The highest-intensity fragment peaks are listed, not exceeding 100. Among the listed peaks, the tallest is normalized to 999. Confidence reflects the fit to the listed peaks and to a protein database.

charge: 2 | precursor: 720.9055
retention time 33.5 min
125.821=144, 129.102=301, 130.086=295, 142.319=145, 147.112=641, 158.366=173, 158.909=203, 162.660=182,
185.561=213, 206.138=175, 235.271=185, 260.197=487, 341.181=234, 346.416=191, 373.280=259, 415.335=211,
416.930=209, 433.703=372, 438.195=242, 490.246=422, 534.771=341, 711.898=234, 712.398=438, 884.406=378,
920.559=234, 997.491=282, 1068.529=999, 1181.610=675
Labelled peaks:
147.112 y1 +K
260.197 y2 +I
373.280 y3 +L
341.181 b3 +(+26.02)-KGE
884.406 b8
997.491 b9 +L
1068.529 b10 +A
534.771 b10 2+
1181.610 b11 +L
129.102 y1-H2O
130.086 y1-NH3
438.195 b4-NH3
433.703 b8-H2O 2+
490.246 b9-H2O 2+
711.898 precursor-H2O 2+
712.398 precursor-NH3 2+
Match: (+26.02)-KGENAQETLALIK 25%; alternatively another sequence or form 75%

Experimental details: The sample was prepared from Flavobacterium johnsoniae UW101. The sample: strain: UW101; extract: SDS-PAGE gel bands, trypsin digest. Cleavage enzyme: trypsin. MS used: Orbitrap Fusion Lumos.